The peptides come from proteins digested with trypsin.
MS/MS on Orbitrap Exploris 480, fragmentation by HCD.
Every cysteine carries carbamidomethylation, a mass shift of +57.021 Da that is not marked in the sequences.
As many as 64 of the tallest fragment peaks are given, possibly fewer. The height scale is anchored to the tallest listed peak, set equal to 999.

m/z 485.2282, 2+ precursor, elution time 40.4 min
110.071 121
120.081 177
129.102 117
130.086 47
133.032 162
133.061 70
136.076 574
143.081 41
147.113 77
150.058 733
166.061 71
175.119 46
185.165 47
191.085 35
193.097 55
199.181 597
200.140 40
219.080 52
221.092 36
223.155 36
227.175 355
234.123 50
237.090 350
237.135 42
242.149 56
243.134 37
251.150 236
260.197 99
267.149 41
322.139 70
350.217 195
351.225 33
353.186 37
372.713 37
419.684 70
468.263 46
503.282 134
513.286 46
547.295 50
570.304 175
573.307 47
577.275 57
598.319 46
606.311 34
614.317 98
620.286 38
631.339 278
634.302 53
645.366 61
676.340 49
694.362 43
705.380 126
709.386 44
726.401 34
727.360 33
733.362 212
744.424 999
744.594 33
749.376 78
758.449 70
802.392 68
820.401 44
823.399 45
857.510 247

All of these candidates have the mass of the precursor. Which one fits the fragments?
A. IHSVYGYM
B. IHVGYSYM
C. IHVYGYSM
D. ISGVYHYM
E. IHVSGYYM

Answer: C
Ion matches (b and y): 3 for A, 5 for B, 8 for C, 2 for D and 4 for E.

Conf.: 0.99
Assignments: 110.071 is Imm-H, 136.076 is Imm-Y, 150.058 is y1+, 219.080 is y2-H2O+, 223.155 is a2+, 237.090 is y2+, 251.150 is b2+, 350.217 is b3+, 419.684 is y7-H2O++, 513.286 is b4+, 570.304 is b5+, 733.362 is b6+, 802.392 is b7-H2O+, 820.401 is b7+